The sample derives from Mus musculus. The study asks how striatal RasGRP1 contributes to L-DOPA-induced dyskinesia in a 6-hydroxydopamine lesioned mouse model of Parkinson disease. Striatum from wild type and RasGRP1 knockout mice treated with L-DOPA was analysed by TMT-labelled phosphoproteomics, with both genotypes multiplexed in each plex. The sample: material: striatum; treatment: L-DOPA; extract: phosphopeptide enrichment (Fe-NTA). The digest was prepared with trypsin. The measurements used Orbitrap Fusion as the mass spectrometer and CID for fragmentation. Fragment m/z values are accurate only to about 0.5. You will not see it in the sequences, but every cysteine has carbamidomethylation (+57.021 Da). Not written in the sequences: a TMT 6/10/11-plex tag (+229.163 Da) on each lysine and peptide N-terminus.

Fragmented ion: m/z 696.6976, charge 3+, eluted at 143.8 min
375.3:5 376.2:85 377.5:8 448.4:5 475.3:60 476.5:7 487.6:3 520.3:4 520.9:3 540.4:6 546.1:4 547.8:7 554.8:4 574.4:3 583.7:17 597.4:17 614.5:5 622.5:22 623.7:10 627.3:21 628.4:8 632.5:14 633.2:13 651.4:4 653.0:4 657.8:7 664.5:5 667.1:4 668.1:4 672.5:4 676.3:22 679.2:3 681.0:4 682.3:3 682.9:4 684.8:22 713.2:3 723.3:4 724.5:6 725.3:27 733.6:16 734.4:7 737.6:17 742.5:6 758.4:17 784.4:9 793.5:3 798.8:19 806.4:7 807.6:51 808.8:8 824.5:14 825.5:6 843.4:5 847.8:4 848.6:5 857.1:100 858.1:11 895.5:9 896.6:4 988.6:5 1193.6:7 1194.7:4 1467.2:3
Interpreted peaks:
y1+: 376.2
y6++: 448.4
y2+: 475.3
b9++: 547.8
y9++: 554.8
b11-H3PO4++: 583.7
b10++: 597.4
y3+: 622.5
b4-H3PO4+ or b12-H3PO4++: 627.3
b11++: 633.2
b12++: 676.3
y12++: 682.3
b13-H3PO4++: 684.8
b5-H3PO4+: 724.5
b4+: 725.3
b13++: 733.6
y4+: 737.6
b14-H3PO4++: 758.4
b14-H2O++ or b14-NH3++: 798.8
y5-H2O+: 806.4
b14++: 807.6
y5+: 824.5
y5+ 13C: 825.5
b15++: 857.1
y6+: 895.5
y6+ 13C: 896.6
b10+: 1193.6
b10+ 13C: 1194.7
Best candidate: QS[Phospho]SLPGTGGVASDFVK (0.50) or QSS[Phospho]LPGTGGVASDFVK (0.40) or QSSLPGT[Phospho]GGVASDFVK (0.05)
The site of the modification is ambiguous.
Species: Mus musculus; Neutral mass: 2087.071 Da